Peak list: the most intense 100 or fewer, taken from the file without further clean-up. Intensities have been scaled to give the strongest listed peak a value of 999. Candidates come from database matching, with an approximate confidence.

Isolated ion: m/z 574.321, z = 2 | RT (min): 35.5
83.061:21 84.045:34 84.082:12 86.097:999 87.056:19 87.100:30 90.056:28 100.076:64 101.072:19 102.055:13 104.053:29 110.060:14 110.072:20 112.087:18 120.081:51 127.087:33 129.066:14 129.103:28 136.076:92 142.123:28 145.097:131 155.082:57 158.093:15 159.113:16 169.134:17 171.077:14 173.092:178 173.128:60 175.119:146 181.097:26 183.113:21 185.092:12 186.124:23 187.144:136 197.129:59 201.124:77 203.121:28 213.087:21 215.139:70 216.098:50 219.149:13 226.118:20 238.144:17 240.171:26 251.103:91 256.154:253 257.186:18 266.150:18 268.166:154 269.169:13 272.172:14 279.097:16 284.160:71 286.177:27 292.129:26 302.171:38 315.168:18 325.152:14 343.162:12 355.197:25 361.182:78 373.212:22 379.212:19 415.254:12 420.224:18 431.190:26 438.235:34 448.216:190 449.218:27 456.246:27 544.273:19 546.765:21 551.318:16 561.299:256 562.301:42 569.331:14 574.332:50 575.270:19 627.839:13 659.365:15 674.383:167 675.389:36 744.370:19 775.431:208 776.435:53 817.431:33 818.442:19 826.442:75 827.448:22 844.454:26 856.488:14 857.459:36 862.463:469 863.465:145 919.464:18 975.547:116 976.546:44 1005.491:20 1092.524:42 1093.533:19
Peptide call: ATISTLLSGER
Est. probability: 99%
Formula: C48H86N14O18; Theoretical neutral mass: 1146.6245 Da; Share of listed intensity explained: 72%; Bond coverage: 8 of 10; Protein: Flp pilus assembly protein CpaB (MXAN_4652, Q1D3F5); Protein positions: 233-243
Marked peaks: 175.119 -> y1; 361.182 -> y3; 448.216 -> y4; 561.299 -> y5; 674.383 -> y6; 775.431 -> y7; 862.463 -> y8; 975.547 -> y9; 173.092 -> b2; 286.177 -> b3; 373.212 -> b4; 158.093 -> y1-NH3; 431.190 -> y4-NH3; 544.273 -> y5-NH3; 379.212 -> y7-H2O(2+); 844.454 -> y8-H2O; 155.082 -> b2-H2O; 268.166 -> b3-H2O; 355.197 -> b4-H2O; 456.246 -> b5-H2O; 569.331 -> b6-H2O; 145.097 -> a2; 173.128 -> internal IS-CO; 183.113 -> internal IS-H2O; 187.144 -> internal TI-CO; 197.129 -> internal TI-H2O; 201.124 -> internal IS; 215.139 -> internal TI; 284.160 -> internal TIS-H2O; 302.171 -> internal TIS; 415.254 -> internal ISTL; 84.045 -> imm. E-H2O; 86.097 -> imm. L/I; 102.055 -> imm. E; 112.087 -> imm. R-NH3; 87.100 -> imm. L/I isotope; 269.169 -> b3-H2O isotope; 449.218 -> y4 isotope; 562.301 -> y5 isotope; 675.389 -> y6 isotope; 776.435 -> y7 isotope; 863.465 -> y8 isotope; 976.546 -> y9 isotope

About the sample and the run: The sample comes from Myxococcus xanthus DK 1622. Sample details: strain: DK1622 derivative. Enzyme: trypsin. The measurements were made on Q Exactive.